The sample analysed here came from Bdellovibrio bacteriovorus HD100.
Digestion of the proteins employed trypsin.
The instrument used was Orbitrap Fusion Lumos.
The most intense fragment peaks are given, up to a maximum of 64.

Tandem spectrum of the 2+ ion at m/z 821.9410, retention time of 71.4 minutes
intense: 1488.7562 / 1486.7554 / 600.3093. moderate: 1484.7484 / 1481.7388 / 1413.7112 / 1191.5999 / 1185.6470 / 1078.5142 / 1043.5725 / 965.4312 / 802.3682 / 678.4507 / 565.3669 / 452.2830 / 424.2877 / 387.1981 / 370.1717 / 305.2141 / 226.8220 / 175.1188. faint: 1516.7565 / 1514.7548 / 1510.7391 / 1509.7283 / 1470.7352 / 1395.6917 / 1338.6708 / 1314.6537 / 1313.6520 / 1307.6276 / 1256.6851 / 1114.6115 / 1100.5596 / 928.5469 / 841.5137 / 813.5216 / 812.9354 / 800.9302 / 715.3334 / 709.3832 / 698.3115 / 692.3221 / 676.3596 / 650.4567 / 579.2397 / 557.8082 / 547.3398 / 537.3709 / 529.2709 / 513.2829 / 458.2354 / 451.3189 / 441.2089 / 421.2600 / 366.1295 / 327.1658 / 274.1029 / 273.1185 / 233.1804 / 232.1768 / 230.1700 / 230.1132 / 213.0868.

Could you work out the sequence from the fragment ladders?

Precursor at m/z 821.9410 and 2+, hence neutral mass 1641.867 Da.

y series, read from the C-terminus, beginning at water plus a proton (19.018):
y1 175.1188: +156.1010 = R
y3 387.1981: +212.0793 = possibly D + P
y4 458.2354: +71.0373 = A
y5 529.2709: +71.0355 = A
y6 600.3093: +71.0384 = A
y7 715.3334: +115.0241 = D
y8 802.3682: +87.0348 = S
y9 965.4312: +163.0630 = Y
y10 1078.5142: +113.0830 = L/I
y11 1191.5999: +113.0857 = L/I
Spacing between the final y ion and MH+: 451.27 = F with the terminal +304.21

Reading the b ions from the N-terminus, with a proton (1.007) as the start:
b1 452.2830: +451.2757 = F with the terminal +304.21
b2 565.3669: +113.0839 = L/I
b3 678.4507: +113.0838 = L/I
b4 841.5137: +163.0630 = Y
b5 928.5469: +87.0332 = S
b6 1043.5725: +115.0256 = D
b7 1114.6115: +71.0390 = A
b8 1185.6470: +71.0355 = A
b9 1256.6851: +71.0381 = A
Last b ion to whole peptide (MH+, less water): 368.18 = an unassigned stretch

These singly charged ions give only part of the sequence: [+304.2071]-FLLYSDAAA[gap 212.0793]R. L is written for L/I.

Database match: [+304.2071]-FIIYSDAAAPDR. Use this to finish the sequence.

212.0793: PD, 212.080 by calculation
The peptide's calculated mass is 1641.869 Da.

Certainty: 0.99
Fragment ions: 600.3093 = y6 | 452.2830 = b1 | 565.3669 = b2 | 678.4507 = b3 | 175.1188 = y1 | 1191.5999 = y11 | 370.1717 = y3-NH3 | 1078.5142 = y10 | 1043.5725 = b6 | 965.4312 = y9 | 387.1981 = y3 | 424.2877 = a1 | 1185.6470 = b8 | 802.3682 = y8 | 305.2141 = cleaved tag | 841.5137 = b4 | 1114.6115 = b7 | 1256.6851 = b9 | 458.2354 = y4 | 441.2089 = y4-NH3 | 537.3709 = a2 | 715.3334 = y7 | 529.2709 = y5 | 812.9354 = parent-H2O++ | 928.5469 = b5 | 273.1185 = y2-NH3 | 366.1295 = internal YSD | 698.3115 = y7-NH3 | 650.4567 = a3 | 813.5216 = a4 | 274.1029 = internal SDA | 213.0868 = internal PD